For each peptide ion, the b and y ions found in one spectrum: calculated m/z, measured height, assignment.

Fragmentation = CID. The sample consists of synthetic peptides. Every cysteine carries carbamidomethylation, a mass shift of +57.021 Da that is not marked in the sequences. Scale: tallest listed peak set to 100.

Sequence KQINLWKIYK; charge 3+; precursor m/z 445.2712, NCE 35
147.113 7 y1
242.648 3 b4(2+)
257.161 1 b2
276.181 3 y4(2+)
310.176 11 y2
369.221 15 y5(2+)
370.245 3 b3
392.229 2 b6(2+)
423.260 31 y3
425.763 7 y6(2+)
482.784 5 y7(2+)
484.288 6 b4
512.819 8 b8(2+)
539.326 34 y8(2+)
551.355 34 y4
594.350 100 b9(2+)
597.372 15 b5
603.356 78 y9(2+)
737.434 16 y5
783.451 8 b6
850.519 4 y6
911.546 2 b7
964.561 4 y7

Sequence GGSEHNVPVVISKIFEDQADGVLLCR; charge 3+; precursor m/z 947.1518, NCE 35
331.125 1 b4
335.150 12 y2
341.151 1 b7(2+)
359.207 1 y6(2+)
439.212 4 b9(2+)
448.234 12 y3
452.239 1 y8(2+)
468.184 6 b5
488.746 4 b10(2+)
516.269 2 y9(2+)
545.288 3 b11(2+)
561.318 37 y4
582.227 10 b6
588.804 2 b12(2+)
638.304 2 y11(2+)
652.852 14 b13(2+)
660.386 6 y5
681.295 66 b7
709.394 23 b14(2+)
711.838 3 y12(2+)
717.408 70 y6
768.380 6 y13(2+)
778.348 4 b8
782.928 13 b15(2+)
832.435 50 y7
847.449 25 b16(2+)
875.943 12 y15(2+)
877.416 20 b9
903.472 42 y8
904.963 49 b17(2+)
932.485 21 y16(2+)
968.992 13 b18(2+)
976.485 32 b10
982.019 6 y17(2+)
1004.510 20 b19(2+)
1031.530 48 y9
1062.024 69 b20(2+)
1080.080 100 y19(2+)
1089.569 42 b11
1090.535 32 b21(2+)
1129.614 37 y20(2+)
1140.069 50 b22(2+)
1146.557 43 y10
1176.601 16 b12
1186.636 38 y21(2+)
1196.611 33 b23(2+)
1253.153 36 b24(2+)
1255.165 12 y22(2+)
1275.600 29 y11
1304.696 10 b13
1319.687 4 y23(2+)
1333.168 14 b25(2+)
1363.203 2 y24(2+)
1417.780 2 b14
1422.668 48 y12
1535.752 19 y13
1564.848 2 b15
1663.847 3 y14
1750.879 2 y15

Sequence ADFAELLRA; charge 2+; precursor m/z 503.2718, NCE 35
187.071 2 b2
246.156 13 y2
334.140 4 b3
359.240 12 y3
405.177 5 b4
410.240 7 y7(2+)
458.748 100 b8(2+)
472.324 9 y4
534.219 5 b5
601.367 10 y5
647.304 7 b6
672.404 6 y6
760.388 16 b7
819.472 3 y7

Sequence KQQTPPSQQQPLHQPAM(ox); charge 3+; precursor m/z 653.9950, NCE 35
237.090 2 y2
334.143 5 y3
385.219 2 b3
405.202 12 y7(2+)
448.235 3 b8(2+)
462.202 3 y4
469.232 4 y8(2+)
486.267 16 b4
512.265 10 b9(2+)
533.261 6 y9(2+)
576.294 42 b10(2+)
583.320 2 b5
597.290 6 y10(2+)
599.261 16 y5
624.820 3 b11(2+)
640.806 3 y11(2+)
681.362 5 b12(2+)
689.333 2 y12(2+)
737.859 37 y13(2+)
749.892 5 b13(2+)
767.405 5 b7
788.383 2 y14(2+)
809.397 52 y7
813.921 21 b14(2+)
852.412 4 y15(2+)
862.447 4 b15(2+)
895.463 7 b8
897.966 100 b16(2+)
916.441 4 y16(2+)
937.456 6 y8
1023.522 3 b9
1065.515 2 y9
1151.580 4 b10

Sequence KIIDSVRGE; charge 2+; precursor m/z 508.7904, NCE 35
242.186 8 b2
355.270 6 b3
361.183 3 y3
388.201 1 y7(2+)
406.753 6 b7(2+)
435.264 2 b8(2+)
444.743 5 y8(2+)
460.251 6 y4
470.297 23 b4
547.283 44 y5
557.329 2 b5
656.398 3 b6
662.310 39 y6
775.394 100 y7
869.520 1 b8
888.479 48 y8

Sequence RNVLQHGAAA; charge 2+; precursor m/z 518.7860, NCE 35
289.151 1 y4
370.220 2 b3
374.714 11 b6(2+)
403.225 43 b7(2+)
426.210 9 y5
438.744 100 b8(2+)
474.262 67 b9(2+)
483.304 13 b4
611.362 18 b5
667.352 2 y7
748.421 12 b6
805.443 1 b7

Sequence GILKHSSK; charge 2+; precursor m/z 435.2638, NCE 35
147.113 11 y1
171.113 21 b2
234.145 11 y2
284.197 16 b3
321.177 21 y3
350.211 100 y6(2+)
362.211 5 b7(2+)
406.753 21 y7(2+)
412.292 16 b4
458.236 79 y4
586.331 58 y5
636.383 21 b6
699.415 74 y6
723.415 37 b7

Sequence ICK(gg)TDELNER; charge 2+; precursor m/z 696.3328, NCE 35
274.122 15 b2
304.162 14 y2
418.204 23 y3
431.192 3 b6(2+)
516.260 26 b3
531.289 32 y4
559.775 39 y8(2+)
609.277 6 b9(2+)
617.308 19 b4
639.791 100 y9(2+)
660.331 45 y5
732.334 19 b5
775.358 39 y6
861.377 12 b6
876.406 75 y7
974.461 10 b7
1088.504 6 b8
1118.544 62 y8
1217.547 5 b9
1278.574 2 y9

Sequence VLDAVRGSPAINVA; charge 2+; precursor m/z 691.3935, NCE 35
303.166 6 y3
328.187 1 b3
399.224 2 b4
416.250 2 y4
483.772 3 b10(2+)
498.292 2 b5
540.314 4 b11(2+)
584.340 27 y6
585.317 11 y12(2+)
597.336 77 b12(2+)
646.870 100 b13(2+)
654.393 7 b6
671.372 2 y7
711.415 2 b7
728.394 3 y8
798.447 38 b8
884.495 4 y9
966.537 8 b10
1079.621 30 b11
1169.627 1 y12
1193.664 7 b12

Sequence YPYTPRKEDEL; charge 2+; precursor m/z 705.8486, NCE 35
261.123 27 b2
317.158 4 y5(2+)
376.171 3 y3
389.698 4 b6(2+)
424.187 16 b3
443.735 4 y7(2+)
494.259 9 y8(2+)
505.214 9 y4
518.267 4 b8(2+)
525.234 10 b4
575.780 51 b9(2+)
622.287 3 b5
624.317 100 y10(2+)
633.309 4 y5
640.301 58 b10(2+)
778.388 7 b6
789.410 3 y6
886.463 57 y7
987.511 27 y8
1035.526 3 b8
1150.574 28 y9

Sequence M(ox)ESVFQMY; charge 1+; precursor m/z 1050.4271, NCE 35
364.117 3 b3
441.180 3 y3
463.186 8 b4
588.249 14 y4
610.254 14 b5
687.317 8 y5
738.313 31 b6
774.349 22 y6
869.353 100 b7